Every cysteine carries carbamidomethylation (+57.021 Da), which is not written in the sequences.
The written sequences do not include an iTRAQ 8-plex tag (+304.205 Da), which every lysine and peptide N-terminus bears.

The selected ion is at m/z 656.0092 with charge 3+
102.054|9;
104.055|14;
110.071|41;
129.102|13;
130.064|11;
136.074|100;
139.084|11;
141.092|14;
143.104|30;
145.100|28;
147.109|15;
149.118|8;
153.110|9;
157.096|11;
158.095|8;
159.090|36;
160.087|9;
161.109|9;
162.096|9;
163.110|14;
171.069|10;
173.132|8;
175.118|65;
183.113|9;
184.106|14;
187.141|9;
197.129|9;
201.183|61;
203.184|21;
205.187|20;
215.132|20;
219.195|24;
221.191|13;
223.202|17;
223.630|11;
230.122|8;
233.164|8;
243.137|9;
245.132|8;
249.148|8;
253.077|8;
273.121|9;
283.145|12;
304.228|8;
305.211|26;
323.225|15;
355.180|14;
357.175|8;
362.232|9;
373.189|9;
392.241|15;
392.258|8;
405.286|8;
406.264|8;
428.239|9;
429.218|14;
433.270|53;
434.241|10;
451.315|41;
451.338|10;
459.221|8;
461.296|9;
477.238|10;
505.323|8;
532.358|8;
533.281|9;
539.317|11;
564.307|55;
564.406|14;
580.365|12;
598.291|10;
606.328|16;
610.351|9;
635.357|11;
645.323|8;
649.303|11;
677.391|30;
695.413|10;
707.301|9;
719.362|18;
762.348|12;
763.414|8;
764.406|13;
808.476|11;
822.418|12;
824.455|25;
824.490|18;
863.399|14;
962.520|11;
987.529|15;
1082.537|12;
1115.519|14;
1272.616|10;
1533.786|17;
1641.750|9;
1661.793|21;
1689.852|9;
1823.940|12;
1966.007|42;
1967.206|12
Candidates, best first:
1) QMLFYVTAFDRDR - 99%
Modified residues: only the fixed ones | Protein match: E3 ubiquitin-protein ligase (TRIP12, A0ABI8AB82) | Species: Felis catus | Order not fixed by the main ion series: V6-D10, R11-D12
Peak identities: Imm-Y = 136.074, y(1) = 175.118, b(2) = 564.307, b(1) = 433.270, prec = 1966.007, b(3) = 677.391, cleaved tag = 305.211, b(4) = 824.455, b(5) = 987.529, y(3)-NH3 = 429.218, y(7)-NH3 = 863.399, Imm-M = 104.055, y(6)-NH3 = 762.348, y(3)²⁺ = 223.630, y(10)-NH3 = 1272.616, y(3)-H2O = 428.239, y(2)-NH3 = 273.121, y(10)²⁺ = 645.323, y(1)-NH3 = 158.095

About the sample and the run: Source species: Felis catus. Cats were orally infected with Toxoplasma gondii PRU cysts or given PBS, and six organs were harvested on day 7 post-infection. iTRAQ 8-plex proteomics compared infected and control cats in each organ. Sample conditions: time: 7 days post-infection. Digestion was done with trypsin. Source instrument: TripleTOF 5600.